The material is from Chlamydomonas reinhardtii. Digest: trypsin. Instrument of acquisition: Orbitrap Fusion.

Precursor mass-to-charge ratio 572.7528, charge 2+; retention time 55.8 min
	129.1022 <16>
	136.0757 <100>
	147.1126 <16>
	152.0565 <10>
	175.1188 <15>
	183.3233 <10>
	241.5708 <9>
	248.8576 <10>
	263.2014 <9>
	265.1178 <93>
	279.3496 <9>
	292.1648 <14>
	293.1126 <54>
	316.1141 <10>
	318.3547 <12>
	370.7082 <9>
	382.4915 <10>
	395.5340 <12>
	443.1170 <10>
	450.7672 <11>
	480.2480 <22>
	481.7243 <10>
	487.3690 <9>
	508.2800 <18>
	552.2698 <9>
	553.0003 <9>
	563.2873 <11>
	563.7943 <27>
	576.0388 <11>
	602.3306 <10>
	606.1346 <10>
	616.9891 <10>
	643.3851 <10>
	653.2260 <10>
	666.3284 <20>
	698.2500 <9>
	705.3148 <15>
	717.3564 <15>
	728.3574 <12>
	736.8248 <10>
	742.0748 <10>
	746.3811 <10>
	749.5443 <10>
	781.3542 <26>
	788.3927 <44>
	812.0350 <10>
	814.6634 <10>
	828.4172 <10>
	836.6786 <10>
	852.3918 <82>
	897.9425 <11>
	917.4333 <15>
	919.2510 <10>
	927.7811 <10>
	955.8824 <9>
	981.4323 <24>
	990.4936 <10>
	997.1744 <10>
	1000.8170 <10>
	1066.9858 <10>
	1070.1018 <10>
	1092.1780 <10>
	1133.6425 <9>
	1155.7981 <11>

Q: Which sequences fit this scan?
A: YEADWSM[Oxidation]VK
Match confidence: near certain, 99%
Also possible: none in contention

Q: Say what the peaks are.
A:
y1: 147.11
y4: 480.25
y5: 666.33
y6: 781.35
y7: 852.39
y8: 981.43
b2: 293.11
y1-H2O: 129.10
y5-CH4SO: 602.33
y6-CH4SO: 717.36
y7-CH4SO: 788.39
y8-CH4SO: 917.43
a2: 265.12
internal-EAD: 316.11
imm(Y): 136.08